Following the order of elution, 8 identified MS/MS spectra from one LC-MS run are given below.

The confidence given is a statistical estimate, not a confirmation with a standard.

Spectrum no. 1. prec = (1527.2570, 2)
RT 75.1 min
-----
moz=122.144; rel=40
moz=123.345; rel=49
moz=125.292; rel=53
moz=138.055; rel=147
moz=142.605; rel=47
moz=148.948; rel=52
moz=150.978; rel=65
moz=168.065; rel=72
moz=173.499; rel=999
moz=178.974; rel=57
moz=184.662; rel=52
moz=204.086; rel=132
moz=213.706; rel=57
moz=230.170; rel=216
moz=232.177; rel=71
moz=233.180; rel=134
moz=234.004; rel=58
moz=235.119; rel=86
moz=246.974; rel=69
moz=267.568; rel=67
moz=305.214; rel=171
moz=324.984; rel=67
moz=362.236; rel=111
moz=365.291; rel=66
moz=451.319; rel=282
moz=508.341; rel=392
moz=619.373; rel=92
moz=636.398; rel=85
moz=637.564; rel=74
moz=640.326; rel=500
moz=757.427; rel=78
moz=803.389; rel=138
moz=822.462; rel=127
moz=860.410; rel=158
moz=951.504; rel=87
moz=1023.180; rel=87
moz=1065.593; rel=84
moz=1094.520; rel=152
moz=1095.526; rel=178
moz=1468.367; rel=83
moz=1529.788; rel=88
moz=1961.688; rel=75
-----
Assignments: [(451.319, "y1 +K[TMTpro]"), (508.341, "y2 +G"), (636.398, "y3 +Q"), (822.462, "y5 +GE"), (951.504, "y6 +E"), (362.236, "b1 +[TMTpro]-G"), (640.326, "b3 +YD"), (803.389, "b4 +Y"), (860.410, "b5 +G"), (1094.520, "b7 +PH"), (619.373, "y3-NH3"), (305.214, "cleaved tag"), (1095.526, "b7 iso1")]
Hits:
1. [TMTpro]-GYDYGPHFQGVYEATLEGEQGK[TMTpro] [probable, 90%]
PTMs: a TMTpro tag on the N-terminus and a TMTpro tag on K22; Precursor error: -2.3 ppm; Share of listed intensity explained: 43%; Residues whose order the peaks leave open: Y2-D3, P6-H7, F8-L16, G18-E19

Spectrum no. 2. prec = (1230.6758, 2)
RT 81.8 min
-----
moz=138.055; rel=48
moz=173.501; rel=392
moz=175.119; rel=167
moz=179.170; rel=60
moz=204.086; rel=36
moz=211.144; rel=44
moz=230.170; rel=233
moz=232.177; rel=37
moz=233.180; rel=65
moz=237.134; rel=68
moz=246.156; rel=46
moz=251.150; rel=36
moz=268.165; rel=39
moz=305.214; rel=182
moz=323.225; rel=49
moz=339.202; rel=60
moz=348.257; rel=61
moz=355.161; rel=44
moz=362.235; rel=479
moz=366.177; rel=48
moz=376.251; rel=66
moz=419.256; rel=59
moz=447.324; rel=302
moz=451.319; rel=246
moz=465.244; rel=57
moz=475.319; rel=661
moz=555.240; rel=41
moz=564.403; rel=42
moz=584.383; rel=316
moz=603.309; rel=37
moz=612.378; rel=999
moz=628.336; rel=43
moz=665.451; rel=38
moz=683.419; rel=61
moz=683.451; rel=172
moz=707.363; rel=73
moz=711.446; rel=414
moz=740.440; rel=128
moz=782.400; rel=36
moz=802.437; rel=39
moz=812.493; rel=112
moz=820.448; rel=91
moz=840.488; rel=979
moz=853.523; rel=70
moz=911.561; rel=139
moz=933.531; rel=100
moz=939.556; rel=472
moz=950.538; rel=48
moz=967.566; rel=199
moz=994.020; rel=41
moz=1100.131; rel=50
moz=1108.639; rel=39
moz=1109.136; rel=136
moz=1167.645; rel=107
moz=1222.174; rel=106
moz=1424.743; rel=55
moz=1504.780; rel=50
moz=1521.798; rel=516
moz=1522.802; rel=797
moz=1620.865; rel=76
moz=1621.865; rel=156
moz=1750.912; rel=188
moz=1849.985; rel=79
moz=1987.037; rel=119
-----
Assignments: [(175.119, "y1 +R"), (246.156, "y2 +A"), (683.419, "y6"), (740.440, "y7 +G"), (853.523, "y8 +L"), (967.566, "y9 +N"), (1167.645, "y11 +AE"), (1424.743, "y14 +GAE"), (1521.798, "y15 +P"), (1620.865, "y16 +V"), (362.235, "b1 +[TMTpro]-G"), (475.319, "b2 +I"), (612.378, "b3 +H"), (711.446, "b4 +V"), (840.488, "b5 +E"), (939.556, "b6 +V"), (950.538, "y9-NH3"), (1504.780, "y15-NH3"), (447.324, "a2"), (584.383, "a3"), (683.451, "a4"), (812.493, "a5"), (911.561, "a6"), (1222.174, "p-NH3++"), (211.144, "internal PL"), (237.134, "internal HV"), (251.150, "internal IH"), (268.165, "internal LGP"), (339.202, "internal PLQ"), (355.161, "internal PGAE"), (366.177, "internal HVE"), (465.244, "internal HVEV"), (555.240, "internal PGAEAE"), (305.214, "cleaved tag"), (1522.802, "y15 iso1")]
Hits:
1. [TMTpro]-GIHVEVPGAEAENLGPLQVAR [confident, 99%]
PTMs: a TMTpro tag on the N-terminus; Precursor error: -3.5 ppm; Share of listed intensity explained: 75%; Residues whose order the peaks leave open: G8-E10, A11-E12, P16-V19

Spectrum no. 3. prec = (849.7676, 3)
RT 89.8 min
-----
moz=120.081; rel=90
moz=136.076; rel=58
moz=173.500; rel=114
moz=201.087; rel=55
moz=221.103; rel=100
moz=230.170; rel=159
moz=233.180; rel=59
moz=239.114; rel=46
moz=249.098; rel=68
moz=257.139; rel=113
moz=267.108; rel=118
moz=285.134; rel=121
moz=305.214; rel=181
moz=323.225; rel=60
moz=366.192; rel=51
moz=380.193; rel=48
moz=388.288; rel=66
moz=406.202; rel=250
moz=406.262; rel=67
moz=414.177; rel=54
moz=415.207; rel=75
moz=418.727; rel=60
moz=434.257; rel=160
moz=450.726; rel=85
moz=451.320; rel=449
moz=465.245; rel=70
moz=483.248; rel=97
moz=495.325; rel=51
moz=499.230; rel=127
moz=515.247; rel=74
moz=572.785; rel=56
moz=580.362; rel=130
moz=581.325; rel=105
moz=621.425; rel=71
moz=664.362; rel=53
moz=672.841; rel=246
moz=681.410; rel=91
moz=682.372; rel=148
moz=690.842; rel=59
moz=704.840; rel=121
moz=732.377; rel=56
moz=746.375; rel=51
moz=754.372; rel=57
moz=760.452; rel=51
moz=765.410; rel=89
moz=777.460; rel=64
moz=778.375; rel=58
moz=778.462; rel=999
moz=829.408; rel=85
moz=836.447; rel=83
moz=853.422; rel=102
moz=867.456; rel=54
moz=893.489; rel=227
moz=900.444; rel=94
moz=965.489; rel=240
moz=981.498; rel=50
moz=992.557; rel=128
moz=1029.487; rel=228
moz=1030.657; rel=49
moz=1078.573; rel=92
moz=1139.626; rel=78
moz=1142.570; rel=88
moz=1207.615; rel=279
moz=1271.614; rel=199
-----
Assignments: [(451.320, "y1 +K[TMTpro]"), (580.362, "y2 +E"), (681.410, "y3 +T"), (778.462, "y4 +P"), (893.489, "y5 +D"), (992.557, "y6 +V"), (1139.626, "y7 +F"), (434.257, "b1 +[TMTpro]-E"), (581.325, "b2 +F"), (682.372, "b3 +T"), (829.408, "b4 +M[Oxidation]"), (900.444, "b5 +A"), (1029.487, "b6 +E"), (1142.570, "b7 +I"), (1271.614, "b8 +E"), (704.840, "b9++ +H"), (778.375, "b10++ +F"), (760.452, "y4-H2O"), (664.362, "b3-H2O"), (765.410, "b4-CH4SO"), (836.447, "b5-CH4SO"), (965.489, "b6-CH4SO"), (1078.573, "b7-CH4SO"), (1207.615, "b8-CH4SO"), (406.262, "a1"), (201.087, "internal AE"), (239.114, "internal EH-CO"), (249.098, "internal EH-H2O"), (257.139, "internal HF-CO"), (267.108, "internal EH"), (285.134, "internal HF"), (380.193, "internal IEH"), (414.177, "internal EHF"), (499.230, "internal HFVD"), (120.081, "immonium F"), (305.214, "cleaved tag")]
Hits:
1. [TMTpro]-EFTM[Oxidation]AEIEHFVDPTEK[TMTpro] [confident, 99%]
PTMs: a TMTpro tag on the N-terminus, oxidation on M4 and a TMTpro tag on K16; Precursor error: -2.0 ppm; Share of listed intensity explained: 70%; Residues whose order the peaks leave open: none

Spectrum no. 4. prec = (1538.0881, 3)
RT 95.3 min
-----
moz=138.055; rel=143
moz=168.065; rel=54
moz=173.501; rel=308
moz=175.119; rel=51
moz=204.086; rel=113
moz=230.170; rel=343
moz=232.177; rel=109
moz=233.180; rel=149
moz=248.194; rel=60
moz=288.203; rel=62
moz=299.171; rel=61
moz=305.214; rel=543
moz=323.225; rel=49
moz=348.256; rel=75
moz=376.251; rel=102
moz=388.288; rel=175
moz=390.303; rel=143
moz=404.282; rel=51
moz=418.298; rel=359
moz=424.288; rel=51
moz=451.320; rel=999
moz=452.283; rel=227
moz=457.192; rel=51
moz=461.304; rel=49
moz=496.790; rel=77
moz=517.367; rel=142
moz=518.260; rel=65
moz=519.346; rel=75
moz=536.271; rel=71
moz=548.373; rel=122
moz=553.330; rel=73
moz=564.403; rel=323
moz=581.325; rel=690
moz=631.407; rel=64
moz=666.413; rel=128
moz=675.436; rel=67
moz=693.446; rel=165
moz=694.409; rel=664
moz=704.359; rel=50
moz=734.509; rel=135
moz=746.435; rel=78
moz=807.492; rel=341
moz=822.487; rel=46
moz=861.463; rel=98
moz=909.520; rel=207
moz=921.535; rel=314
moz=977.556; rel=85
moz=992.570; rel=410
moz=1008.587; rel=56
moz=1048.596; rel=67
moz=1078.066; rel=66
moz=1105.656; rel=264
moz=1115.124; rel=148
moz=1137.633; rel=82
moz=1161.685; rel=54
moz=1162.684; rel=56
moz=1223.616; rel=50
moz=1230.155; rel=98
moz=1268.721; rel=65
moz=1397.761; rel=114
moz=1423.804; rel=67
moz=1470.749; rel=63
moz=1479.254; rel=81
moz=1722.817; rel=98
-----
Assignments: [(451.320, "y1 +K[TMTpro]"), (564.403, "y2 +L"), (693.446, "y3 +E"), (822.487, "y4 +E"), (909.520, "y5 +S"), (1008.587, "y6 +V"), (1137.633, "y7 +E"), (1722.817, "y12"), (1078.066, "y13++ +K[TMTpro]"), (452.283, "b1 +[TMTpro]-F"), (581.325, "b2 +E"), (694.409, "b3 +I"), (807.492, "b4 +I"), (921.535, "b5 +N"), (992.570, "b6 +A"), (1105.656, "b7 +I"), (1268.721, "b8 +Y"), (1397.761, "b9 +E"), (675.436, "y3-H2O"), (424.288, "a1"), (553.330, "a2"), (666.413, "a3"), (299.171, "internal INA"), (457.192, "internal EPTE"), (305.214, "cleaved tag")]
Hits:
1. [TMTpro]-FEIINAIYEPTEEEC[Carbamidomethyl]EWK[TMTpro]PDEEDEVSEELK[TMTpro] [confident, 99%]
PTMs: a TMTpro tag on the N-terminus, carbamidomethylation on C15, a TMTpro tag on K18 and a TMTpro tag on K30; Precursor error: -2.9 ppm; Share of listed intensity explained: 60%; Residues whose order the peaks leave open: P10-W17, P19-D23

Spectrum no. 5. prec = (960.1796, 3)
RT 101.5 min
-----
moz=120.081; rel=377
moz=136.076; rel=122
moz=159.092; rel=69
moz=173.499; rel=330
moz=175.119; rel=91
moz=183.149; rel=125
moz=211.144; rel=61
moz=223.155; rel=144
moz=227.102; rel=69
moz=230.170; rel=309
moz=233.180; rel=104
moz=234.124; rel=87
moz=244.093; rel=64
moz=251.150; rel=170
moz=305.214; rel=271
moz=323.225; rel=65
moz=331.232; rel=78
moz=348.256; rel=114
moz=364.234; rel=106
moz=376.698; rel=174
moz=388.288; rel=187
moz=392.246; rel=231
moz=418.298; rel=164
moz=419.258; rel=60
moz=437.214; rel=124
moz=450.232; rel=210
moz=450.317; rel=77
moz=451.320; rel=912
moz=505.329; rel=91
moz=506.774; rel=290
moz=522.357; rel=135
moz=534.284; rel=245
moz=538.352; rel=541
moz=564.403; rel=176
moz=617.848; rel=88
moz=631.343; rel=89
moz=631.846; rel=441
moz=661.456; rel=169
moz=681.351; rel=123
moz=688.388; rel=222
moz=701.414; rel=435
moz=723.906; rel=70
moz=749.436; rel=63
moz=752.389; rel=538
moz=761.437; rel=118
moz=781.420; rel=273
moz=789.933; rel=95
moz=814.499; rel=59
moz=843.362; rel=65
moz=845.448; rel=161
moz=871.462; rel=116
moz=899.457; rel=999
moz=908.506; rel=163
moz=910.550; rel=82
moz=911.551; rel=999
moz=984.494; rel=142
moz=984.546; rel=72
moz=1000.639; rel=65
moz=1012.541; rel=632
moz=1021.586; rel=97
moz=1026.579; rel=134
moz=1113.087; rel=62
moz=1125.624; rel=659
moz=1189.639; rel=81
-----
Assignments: [(451.320, "y1 +K[TMTpro]"), (538.352, "y2 +S"), (701.414, "y3 +Y"), (814.499, "y4 +L"), (911.551, "y5 +P"), (1026.579, "y6 +D"), (1189.639, "y7 +Y"), (419.258, "b1 +[TMTpro]-N"), (534.284, "b2 +D"), (681.351, "b3 +F"), (752.389, "b4 +A"), (899.457, "b5 +F"), (1012.541, "b6 +I"), (1125.624, "b7 +L"), (631.846, "b8++ +H"), (688.388, "b9++ +L"), (723.906, "b10++ +A"), (781.420, "b11++ +D"), (845.448, "b12++ +Q"), (984.494, "b14++ +YD"), (871.462, "a5"), (984.546, "a6"), (183.149, "internal PL-CO"), (211.144, "internal PL"), (223.155, "internal LH-CO"), (244.093, "internal DQ"), (251.150, "internal LH"), (364.234, "internal ILH"), (437.214, "internal HLAD"), (120.081, "immonium F"), (136.076, "immonium Y"), (305.214, "cleaved tag")]
Hits:
1. [TMTpro]-NDFAFILHLADQYDPLYSK[TMTpro] [confident, 99%]
PTMs: a TMTpro tag on the N-terminus and a TMTpro tag on K19; Precursor error: -1.0 ppm; Share of listed intensity explained: 69%; Residues whose order the peaks leave open: none

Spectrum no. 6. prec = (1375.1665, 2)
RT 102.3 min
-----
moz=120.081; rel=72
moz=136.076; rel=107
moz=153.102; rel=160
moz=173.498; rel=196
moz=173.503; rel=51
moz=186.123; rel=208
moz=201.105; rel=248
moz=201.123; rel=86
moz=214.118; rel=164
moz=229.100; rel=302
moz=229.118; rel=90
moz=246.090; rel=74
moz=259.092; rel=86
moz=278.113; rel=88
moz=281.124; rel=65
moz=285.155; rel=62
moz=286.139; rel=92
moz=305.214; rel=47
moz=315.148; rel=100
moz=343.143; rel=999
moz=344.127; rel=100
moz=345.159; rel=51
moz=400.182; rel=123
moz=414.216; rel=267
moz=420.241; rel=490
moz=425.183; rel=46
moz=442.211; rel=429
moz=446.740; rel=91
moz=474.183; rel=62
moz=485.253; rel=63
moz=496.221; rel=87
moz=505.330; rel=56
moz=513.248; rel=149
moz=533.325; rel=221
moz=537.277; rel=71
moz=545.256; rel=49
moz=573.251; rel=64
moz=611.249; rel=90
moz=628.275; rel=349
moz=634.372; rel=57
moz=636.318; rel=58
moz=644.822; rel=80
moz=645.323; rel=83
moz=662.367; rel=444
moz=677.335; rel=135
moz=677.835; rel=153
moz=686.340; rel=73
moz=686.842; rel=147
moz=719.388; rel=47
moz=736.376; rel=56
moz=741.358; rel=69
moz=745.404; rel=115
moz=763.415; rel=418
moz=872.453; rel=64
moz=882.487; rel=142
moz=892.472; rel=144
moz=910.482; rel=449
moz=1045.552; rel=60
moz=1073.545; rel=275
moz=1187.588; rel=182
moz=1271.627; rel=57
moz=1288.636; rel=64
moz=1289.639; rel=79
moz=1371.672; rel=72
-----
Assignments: [(872.453, "y8"), (420.241, "b1 +[TMTpro]-D"), (533.325, "b2 +I"), (662.367, "b3 +E"), (763.415, "b4 +T"), (910.482, "b5 +F"), (1073.545, "b6 +Y"), (1187.588, "b7 +N"), (1288.636, "b8 +T"), (745.404, "b4-H2O"), (892.472, "b5-H2O"), (1371.672, "b9-H2O"), (505.330, "a2"), (634.372, "a3"), (882.487, "a5"), (1045.552, "a6"), (285.155, "internal NVA"), (286.139, "internal VAD"), (343.143, "internal PMN"), (345.159, "internal MNV"), (400.182, "internal NVAD"), (425.183, "internal FYN"), (442.211, "internal PMNV"), (474.183, "internal MPMN"), (513.248, "internal PMNVA"), (628.275, "internal PMNVAD"), (120.081, "immonium F"), (136.076, "immonium Y"), (305.214, "cleaved tag"), (1289.639, "b8 iso1")]
Hits:
1. [TMTpro]-DIETFYNTTVEEMPMNVADLI [probable, 90%]
PTMs: a TMTpro tag on the N-terminus; Precursor error: -0.5 ppm; Share of listed intensity explained: 61%; Residues whose order the peaks leave open: T9-M13, P14-I21

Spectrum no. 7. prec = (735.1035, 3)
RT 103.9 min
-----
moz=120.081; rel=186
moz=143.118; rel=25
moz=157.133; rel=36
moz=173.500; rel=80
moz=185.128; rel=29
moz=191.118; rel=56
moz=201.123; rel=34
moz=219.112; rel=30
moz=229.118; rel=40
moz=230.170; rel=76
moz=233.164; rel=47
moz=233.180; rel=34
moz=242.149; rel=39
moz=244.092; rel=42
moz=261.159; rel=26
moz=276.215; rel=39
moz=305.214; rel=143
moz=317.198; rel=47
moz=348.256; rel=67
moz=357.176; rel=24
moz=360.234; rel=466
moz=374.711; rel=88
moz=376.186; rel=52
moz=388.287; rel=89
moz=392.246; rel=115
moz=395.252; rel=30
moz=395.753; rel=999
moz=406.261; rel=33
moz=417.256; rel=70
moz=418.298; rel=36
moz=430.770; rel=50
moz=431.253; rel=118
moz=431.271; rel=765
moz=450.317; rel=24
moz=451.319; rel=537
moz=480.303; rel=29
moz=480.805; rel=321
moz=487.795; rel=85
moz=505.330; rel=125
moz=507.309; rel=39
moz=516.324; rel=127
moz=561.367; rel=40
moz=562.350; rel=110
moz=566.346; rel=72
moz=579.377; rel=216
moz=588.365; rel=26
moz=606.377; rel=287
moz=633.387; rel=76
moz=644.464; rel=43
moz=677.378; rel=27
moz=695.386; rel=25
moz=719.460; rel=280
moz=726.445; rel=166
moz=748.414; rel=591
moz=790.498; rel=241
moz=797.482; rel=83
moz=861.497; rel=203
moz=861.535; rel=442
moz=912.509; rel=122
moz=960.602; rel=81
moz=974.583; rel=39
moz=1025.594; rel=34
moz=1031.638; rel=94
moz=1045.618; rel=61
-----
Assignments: [(451.319, "y1 +K[TMTpro]"), (579.377, "y2 +Q"), (726.445, "y3 +F"), (797.482, "y4 +A"), (912.509, "y5 +D"), (1025.594, "y6 +L"), (406.261, "b1 +[TMTpro]-T"), (507.309, "b2 +T"), (606.377, "b3 +V"), (719.460, "b4 +L"), (790.498, "b5 +A"), (861.535, "b6 +A"), (960.602, "b7 +V"), (1031.638, "b8 +A"), (561.367, "y2-H2O"), (562.350, "y2-NH3"), (588.365, "b3-H2O"), (242.149, "internal AAV"), (376.186, "internal FLD"), (120.081, "immonium F"), (305.214, "cleaved tag")]
Hits:
1. [TMTpro]-TTVLAAVAFLDAFQK[TMTpro] [confident, 99%]
PTMs: a TMTpro tag on the N-terminus and a TMTpro tag on K15; Precursor error: -1.0 ppm; Share of listed intensity explained: 38%; Residues whose order the peaks leave open: none

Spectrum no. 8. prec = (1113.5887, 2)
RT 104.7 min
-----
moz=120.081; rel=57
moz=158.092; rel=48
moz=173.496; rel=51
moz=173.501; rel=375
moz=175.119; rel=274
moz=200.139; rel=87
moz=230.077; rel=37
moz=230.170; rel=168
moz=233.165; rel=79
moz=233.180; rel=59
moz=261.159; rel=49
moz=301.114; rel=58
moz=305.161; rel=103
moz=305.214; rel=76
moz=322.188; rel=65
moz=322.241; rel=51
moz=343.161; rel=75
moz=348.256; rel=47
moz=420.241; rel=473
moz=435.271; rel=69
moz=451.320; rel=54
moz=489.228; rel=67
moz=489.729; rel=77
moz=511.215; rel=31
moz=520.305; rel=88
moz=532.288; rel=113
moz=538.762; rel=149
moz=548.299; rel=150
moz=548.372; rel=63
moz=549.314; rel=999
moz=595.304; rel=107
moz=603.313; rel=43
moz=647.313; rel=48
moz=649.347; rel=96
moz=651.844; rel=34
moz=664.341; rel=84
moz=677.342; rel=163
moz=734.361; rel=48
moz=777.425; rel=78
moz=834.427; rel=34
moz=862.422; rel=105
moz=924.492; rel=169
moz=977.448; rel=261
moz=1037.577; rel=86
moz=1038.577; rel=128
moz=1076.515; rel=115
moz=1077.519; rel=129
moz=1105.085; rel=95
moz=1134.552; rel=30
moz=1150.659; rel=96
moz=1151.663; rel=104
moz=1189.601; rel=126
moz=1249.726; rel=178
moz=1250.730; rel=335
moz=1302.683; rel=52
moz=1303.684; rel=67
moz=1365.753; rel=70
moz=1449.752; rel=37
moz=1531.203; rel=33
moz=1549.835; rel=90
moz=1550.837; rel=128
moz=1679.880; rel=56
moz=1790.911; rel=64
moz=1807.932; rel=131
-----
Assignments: [(175.119, "y1 +R"), (322.188, "y2 +F"), (435.271, "y3 +I"), (549.314, "y4 +N"), (664.341, "y5 +D"), (777.425, "y6 +I"), (924.492, "y7 +F"), (1037.577, "y8 +L"), (1150.659, "y9 +L"), (1249.726, "y10 +V"), (1549.835, "y13 +GQD"), (420.241, "b1 +[TMTpro]-D"), (548.299, "b2 +Q"), (677.342, "b3 +E"), (734.361, "b4 +G"), (862.422, "b5 +Q"), (977.448, "b6 +D"), (1076.515, "b7 +V"), (1189.601, "b8 +L"), (1302.683, "b9 +L"), (1449.752, "b10 +F"), (158.092, "y1-NH3"), (305.161, "y2-NH3"), (532.288, "y4-NH3"), (647.313, "y5-NH3"), (520.305, "a2"), (649.347, "a3"), (834.427, "a5"), (1105.085, "p-NH3++"), (230.077, "internal DN"), (233.165, "internal LF-CO"), (261.159, "internal LF"), (301.114, "internal GQD"), (343.161, "internal QDV"), (120.081, "immonium F"), (305.214, "cleaved tag"), (1077.519, "b7 iso1"), (1151.663, "y9 iso1"), (1303.684, "b9 iso1"), (1550.837, "y13 iso1")]
Hits:
1. [TMTpro]-DQEGQDVLLFIDNIFR [confident, 99%]
PTMs: a TMTpro tag on the N-terminus; Precursor error: -1.1 ppm; Share of listed intensity explained: 69%; Residues whose order the peaks leave open: none

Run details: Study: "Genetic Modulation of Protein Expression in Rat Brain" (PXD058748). The material is from Rattus norvegicus. The sample: material: whole brain. Digested with trypsin. Data were collected with HCD fragmentation on Orbitrap Fusion.